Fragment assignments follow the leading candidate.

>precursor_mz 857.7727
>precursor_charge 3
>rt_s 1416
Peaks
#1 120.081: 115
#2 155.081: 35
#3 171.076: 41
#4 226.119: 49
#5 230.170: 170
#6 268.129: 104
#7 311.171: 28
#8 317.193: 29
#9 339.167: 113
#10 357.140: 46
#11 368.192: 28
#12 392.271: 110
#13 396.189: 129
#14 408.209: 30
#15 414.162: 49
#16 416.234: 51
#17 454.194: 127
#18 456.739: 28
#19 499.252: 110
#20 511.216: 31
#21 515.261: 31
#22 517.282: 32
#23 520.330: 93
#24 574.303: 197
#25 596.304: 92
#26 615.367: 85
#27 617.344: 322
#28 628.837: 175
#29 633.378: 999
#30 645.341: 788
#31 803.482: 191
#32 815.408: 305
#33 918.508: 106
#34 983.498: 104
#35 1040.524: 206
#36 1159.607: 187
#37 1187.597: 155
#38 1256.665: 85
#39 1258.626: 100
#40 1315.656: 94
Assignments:
  1256.665 y11
  628.837 y11++
  416.234 b2 +(tmt)-GE
  517.282 b3 +T
  574.303 b4 +G
  645.341 b5 +A
  815.408 b7 +P(ox)G
  983.498 b9 +PA
  1040.524 b10 +G
  1187.597 b11 +F
  1258.626 b12 +A
  1315.656 b13 +G
  617.344 a5
  155.081 internal-GP
  171.076 internal-P(ox)G
  226.119 internal-GPA
  268.129 internal-P(ox)GP
  339.167 internal-AP(ox)GP
  357.140 internal-P(ox)GAD
  396.189 internal-P(ox)GPAG
  414.162 internal-P(ox)GADG
  120.081 immonium F
  230.170 tag ion
First choice: (tmt)-GETGAP(ox)GPAGFAGP(ox)P(ox)GADGLP(ox)GAK(tmt)
Est. probability: 0.40
Also possible: something else 0.60

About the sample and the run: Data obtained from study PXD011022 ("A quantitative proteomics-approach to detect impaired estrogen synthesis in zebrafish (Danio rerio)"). organism=Danio rerio. Sample conditions: material: testis; time: 21 days exposure. Digestion enzyme: trypsin. Run on Q Exactive.